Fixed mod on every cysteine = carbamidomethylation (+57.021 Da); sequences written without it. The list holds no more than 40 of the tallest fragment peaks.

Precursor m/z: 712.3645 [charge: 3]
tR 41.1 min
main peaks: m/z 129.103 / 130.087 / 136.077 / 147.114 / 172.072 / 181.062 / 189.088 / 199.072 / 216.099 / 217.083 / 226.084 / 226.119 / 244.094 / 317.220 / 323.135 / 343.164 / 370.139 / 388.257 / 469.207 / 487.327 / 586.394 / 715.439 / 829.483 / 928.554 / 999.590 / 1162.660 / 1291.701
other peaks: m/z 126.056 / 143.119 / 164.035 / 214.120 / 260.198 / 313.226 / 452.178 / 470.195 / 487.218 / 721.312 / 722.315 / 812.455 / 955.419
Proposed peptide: SQGN[+0.9840]VDNKEYAVNEVVAGIK
Posterior probability: 55%
Could also be: SQGNVDN[+0.9840]KEYAVNEVVAGIK (confidence 35%); SQ[+0.9840]GNVDNKEYAVNEVVAGIK (confidence 5%)
Peak labels for the first candidate: {"y1": 147.114, "y2": 260.198, "y3": 317.220, "y4": 388.257, "y5": 487.327, "y6": 586.394, "y7": 715.439, "y8": 829.483, "y9": 928.554, "y10": 999.590, "y11": 1162.660, "y12": 1291.701, "b2": 216.099, "b5": 487.218, "y1-H2O": 129.103, "y1-NH3": 130.087, "y8-NH3": 812.455, "b2-NH3": 199.072, "b4-H2O": 370.139, "b5-H2O": 469.207, "b5-NH3": 470.195, "b9-H2O": 955.419, "int(VN)": 214.120, "int(NE-H2O)": 226.084, "int(NE)": 244.094, "int(VNE)": 343.164, "immonium Y": 136.077}

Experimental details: The sample material stems from Homo sapiens. Proteins were cut into peptides with trypsin. Fragmentation mode: HCD.